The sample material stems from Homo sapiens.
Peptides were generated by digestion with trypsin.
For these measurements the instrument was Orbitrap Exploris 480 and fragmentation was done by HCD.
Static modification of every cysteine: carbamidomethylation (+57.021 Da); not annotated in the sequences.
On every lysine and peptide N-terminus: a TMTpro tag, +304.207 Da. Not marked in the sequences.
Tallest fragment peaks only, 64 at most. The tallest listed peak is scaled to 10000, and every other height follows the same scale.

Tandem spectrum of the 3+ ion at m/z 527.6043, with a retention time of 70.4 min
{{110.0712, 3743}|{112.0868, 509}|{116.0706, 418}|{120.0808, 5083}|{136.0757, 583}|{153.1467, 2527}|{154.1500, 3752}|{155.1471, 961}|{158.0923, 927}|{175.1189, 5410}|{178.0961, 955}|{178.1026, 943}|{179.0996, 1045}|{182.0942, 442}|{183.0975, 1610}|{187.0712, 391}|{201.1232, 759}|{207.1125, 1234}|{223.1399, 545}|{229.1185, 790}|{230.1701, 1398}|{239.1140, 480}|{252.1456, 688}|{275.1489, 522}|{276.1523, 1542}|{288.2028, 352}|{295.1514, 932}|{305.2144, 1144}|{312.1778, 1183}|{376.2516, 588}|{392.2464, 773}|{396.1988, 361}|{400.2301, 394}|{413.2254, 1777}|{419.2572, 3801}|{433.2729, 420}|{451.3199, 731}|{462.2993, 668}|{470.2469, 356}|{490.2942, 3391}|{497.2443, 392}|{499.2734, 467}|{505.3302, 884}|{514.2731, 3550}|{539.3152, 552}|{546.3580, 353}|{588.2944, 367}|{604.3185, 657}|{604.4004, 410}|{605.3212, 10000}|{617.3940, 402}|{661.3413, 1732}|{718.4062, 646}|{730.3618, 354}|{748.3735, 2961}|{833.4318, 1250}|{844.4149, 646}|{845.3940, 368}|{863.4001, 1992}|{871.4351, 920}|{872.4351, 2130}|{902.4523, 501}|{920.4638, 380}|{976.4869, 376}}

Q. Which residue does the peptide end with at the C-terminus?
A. It is arginine (R).

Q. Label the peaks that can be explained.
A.
605.32 → b3
175.12 → y1
120.08 → immonium F
419.26 → b1
110.07 → immonium H
514.27 → y4
490.29 → b2
748.37 → y6
863.40 → y7
413.23 → y3
661.34 → y5
833.43 → b5
312.18 → y2
305.21 → whole tag
295.15 → y2-NH3
158.09 → y1-NH3
229.12 → internal-DL
201.12 → internal-DL-CO
462.30 → a2
718.41 → b4
112.09 → immonium R-NH3
902.45 → b6-H2O
239.11 → internal-TH
497.24 → y4-NH3
187.07 → internal-AD
920.46 → b6
976.49 → y8
845.39 → y7-H2O
588.29 → b3-NH3
396.20 → y3-NH3
730.36 → y6-H2O

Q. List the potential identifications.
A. NADLDSFTTHR
Assignment confidence: very high, 99%

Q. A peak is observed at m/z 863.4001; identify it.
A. m/z: 863.4001 | Ion: y7 | Description: the last 7 residues (DSFTTHR), charge 1+